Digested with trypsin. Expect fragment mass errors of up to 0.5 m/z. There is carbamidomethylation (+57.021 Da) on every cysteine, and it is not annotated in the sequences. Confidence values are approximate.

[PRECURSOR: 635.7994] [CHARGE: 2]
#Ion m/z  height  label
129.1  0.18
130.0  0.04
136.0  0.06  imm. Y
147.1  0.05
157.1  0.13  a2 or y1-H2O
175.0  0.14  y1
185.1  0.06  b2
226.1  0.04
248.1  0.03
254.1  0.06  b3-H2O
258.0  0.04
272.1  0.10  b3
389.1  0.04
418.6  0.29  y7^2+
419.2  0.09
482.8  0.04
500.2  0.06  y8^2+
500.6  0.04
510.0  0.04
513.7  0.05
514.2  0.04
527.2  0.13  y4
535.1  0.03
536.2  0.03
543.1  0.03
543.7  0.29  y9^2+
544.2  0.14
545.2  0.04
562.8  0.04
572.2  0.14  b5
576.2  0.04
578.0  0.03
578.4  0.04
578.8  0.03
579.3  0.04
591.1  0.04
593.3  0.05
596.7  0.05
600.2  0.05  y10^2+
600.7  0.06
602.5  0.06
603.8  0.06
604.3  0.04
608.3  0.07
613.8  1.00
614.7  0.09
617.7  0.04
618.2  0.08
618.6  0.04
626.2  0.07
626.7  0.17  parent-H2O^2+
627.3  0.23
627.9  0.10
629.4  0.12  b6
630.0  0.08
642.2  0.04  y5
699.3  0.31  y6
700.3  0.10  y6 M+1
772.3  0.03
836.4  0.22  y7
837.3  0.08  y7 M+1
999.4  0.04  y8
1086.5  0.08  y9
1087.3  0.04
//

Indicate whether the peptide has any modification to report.
No modifications to list.

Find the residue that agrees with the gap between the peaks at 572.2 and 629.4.
gap=57.2; residue=glycine (G); residue mass=57.0

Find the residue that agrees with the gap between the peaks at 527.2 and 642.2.
Delta = 115.0; match: aspartate (D) (residue mass 115.0).

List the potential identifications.
AISYHGDSQHR [99%]

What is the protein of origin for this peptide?
Ammonium transporter Rh type C (RHCG, Q9UBD6), residues 238 to 248.

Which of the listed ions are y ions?
y1, y4, y5, y6, y7, y8, y9 and y10.

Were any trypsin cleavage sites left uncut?
Missed cleavages: none.